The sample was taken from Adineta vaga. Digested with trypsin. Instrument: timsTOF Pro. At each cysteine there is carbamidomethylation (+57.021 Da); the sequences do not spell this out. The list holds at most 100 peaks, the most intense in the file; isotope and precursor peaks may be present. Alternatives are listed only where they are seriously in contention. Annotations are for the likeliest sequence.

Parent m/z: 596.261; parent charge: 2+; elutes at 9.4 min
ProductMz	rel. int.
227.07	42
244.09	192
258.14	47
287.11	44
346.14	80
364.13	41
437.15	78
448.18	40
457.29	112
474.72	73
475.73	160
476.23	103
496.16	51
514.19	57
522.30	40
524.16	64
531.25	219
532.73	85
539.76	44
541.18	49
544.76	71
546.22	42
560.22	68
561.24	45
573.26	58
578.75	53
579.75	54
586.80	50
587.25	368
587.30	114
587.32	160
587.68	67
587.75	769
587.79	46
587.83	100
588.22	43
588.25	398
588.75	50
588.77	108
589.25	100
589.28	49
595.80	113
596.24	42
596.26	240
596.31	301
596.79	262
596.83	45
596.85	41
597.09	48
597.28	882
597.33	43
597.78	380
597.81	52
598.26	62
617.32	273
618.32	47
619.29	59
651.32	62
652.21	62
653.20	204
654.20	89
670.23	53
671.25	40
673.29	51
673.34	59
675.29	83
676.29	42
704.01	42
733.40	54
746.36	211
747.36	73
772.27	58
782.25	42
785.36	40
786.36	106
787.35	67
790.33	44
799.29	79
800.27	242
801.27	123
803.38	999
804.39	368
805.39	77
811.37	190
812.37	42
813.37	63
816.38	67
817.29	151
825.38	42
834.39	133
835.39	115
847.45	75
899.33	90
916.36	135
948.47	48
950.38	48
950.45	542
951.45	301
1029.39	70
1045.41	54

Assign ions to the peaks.
522.30 [y4]; 811.37 [y6]; 474.72 [y7²⁺]; 244.09 [b2]; 541.18 [b4]; 670.23 [b5]; 817.29 [b6]; 916.36 [b7]; 1045.41 [b8]; 258.14 [y2-H2O]; 227.07 [b2-NH3]; 364.13 [b3-NH3]; 524.16 [b4-NH3]; 652.21 [b5-H2O]; 653.20 [b5-NH3]; 799.29 [b6-H2O]; 800.27 [b6-NH3]; 899.33 [b7-NH3]; 514.19 [b8-H2O²⁺]; 587.25 [precursor-H2O²⁺]; 587.75 [precursor-NH3²⁺]; 596.26 [precursor²⁺]; 437.15 [internal-CEF]; 654.20 [b5-NH3 iso1]; 801.27 [b6-NH3 iso1]; 812.37 [y6 iso1]

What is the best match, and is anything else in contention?
QDHCEFVEK (prob. 99%)

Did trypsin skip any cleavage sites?
No missed cleavages.

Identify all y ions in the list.
y4, y6 and y7.